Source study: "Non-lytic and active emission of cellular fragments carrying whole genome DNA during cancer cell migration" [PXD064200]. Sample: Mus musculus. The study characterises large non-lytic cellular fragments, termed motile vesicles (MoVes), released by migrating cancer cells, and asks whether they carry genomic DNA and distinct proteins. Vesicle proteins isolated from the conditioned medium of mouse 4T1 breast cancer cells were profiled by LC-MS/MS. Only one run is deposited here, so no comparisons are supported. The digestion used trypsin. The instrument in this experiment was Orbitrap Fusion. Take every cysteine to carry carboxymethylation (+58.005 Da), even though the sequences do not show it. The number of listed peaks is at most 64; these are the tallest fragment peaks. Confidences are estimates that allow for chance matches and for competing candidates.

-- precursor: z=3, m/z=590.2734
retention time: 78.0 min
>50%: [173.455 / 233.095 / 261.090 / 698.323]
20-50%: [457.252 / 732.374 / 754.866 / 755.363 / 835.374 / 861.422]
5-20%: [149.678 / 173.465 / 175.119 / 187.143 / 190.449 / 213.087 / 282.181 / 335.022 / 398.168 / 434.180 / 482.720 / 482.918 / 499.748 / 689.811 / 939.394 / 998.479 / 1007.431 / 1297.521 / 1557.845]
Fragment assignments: y1 (175.119), int(PD) (213.087), a2 (233.095), b2 (261.090), int(PDAN) (398.168), y4 (457.252), y8++ (499.748), y12-NH3++ (689.811), y12++ (698.323), y6 (732.374), y13++ (754.866), y13++ M+1 (755.363), y14++ (835.374), y7 (861.422), y8 (998.479)
Likeliest peptide: VCLPDANHEFQPGQR, near certain, 99%
Modifications: only the fixed ones; Elemental formula: C75H113N23O25S; Share of listed intensity explained: 71%; Cleavages seen: 8 of 14; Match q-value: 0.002; Protein match: Transmembrane protease serine 11E (Tmprss11e, Q5S248); Protein positions: 296-310; Species: Mus musculus; Precursor neutral mass: 1767.798 Da